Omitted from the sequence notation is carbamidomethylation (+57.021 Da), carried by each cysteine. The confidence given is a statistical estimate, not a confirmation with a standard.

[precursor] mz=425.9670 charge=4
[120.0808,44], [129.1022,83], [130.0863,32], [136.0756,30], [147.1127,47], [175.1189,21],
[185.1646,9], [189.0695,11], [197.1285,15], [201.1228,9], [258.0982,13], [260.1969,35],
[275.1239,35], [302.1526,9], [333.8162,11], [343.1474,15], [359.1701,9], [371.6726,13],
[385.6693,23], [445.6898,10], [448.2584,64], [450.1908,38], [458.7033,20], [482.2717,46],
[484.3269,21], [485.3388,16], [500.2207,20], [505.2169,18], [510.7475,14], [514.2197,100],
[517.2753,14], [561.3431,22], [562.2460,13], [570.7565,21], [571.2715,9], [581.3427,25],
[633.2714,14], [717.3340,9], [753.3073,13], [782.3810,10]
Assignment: HHTGEAHEQLLGMLK (99%)
Elemental formula: C73H117N23O22S | Explained intensity: 58% | Bonds covered: 9 of 14 | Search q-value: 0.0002 | From protein: UDENN domain-containing protein (PMEA_00014184, A0AAU9WZ70) | Position in protein: 37-51 | Order not fixed by the main ion series: T3-A6, G12-M13
Fragment ions: 129.1022: y1-H2O, 130.0863: y1-NH3, 147.1127: y1, 189.0695: int(GM), 260.1969: y2, 275.1239: b2, 302.1526: int(LGM), 343.1474: b9^3, 385.6693: b7^2, 448.2584: y4, 450.1908: b8^2, 505.2169: b9-H2O^2, 514.2197: b9^2, 561.3431: y5, 570.7565: b10^2, 633.2714: b6

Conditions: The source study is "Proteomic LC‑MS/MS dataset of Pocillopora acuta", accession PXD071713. Species of origin: Pocillopora acuta. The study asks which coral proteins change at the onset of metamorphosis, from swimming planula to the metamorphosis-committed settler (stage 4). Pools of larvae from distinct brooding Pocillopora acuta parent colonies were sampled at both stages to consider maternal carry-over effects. Sample conditions: material: whole larvae (pool of 10); time: stage 4 settler. Protease: trypsin. Precursors were fragmented using HCD; instrument: Q Exactive HF.